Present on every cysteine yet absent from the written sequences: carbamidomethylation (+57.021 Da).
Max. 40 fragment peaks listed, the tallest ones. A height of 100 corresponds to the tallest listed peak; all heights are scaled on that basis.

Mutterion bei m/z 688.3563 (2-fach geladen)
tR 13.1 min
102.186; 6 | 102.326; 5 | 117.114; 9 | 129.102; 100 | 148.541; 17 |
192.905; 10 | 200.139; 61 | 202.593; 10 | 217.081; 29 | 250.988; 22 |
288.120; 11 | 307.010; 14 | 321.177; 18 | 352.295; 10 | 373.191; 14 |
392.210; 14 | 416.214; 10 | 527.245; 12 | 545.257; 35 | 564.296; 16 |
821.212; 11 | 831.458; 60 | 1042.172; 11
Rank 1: TDAKEPAVTAASSK
Confidence: 99%
Modified residues: none | Precursor error: -0.7 ppm | Intensity explained: 72% | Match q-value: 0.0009
Assignments:
* 129.102 = y1-H2O
* 200.139 = int(AK)
* 217.081 = b2
* 288.120 = b3
* 321.177 = y3
* 392.210 = y4
* 416.214 = b4
* 527.245 = b5-H2O
* 545.257 = b5
* 564.296 = y6
* 831.458 = y9

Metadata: Organism of origin: Xenopus laevis. The sample: material: egg extract replicating chromatin; fraction: band 08. The enzyme used for digestion was trypsin. Mass spectrometer: Orbitrap Fusion Lumos.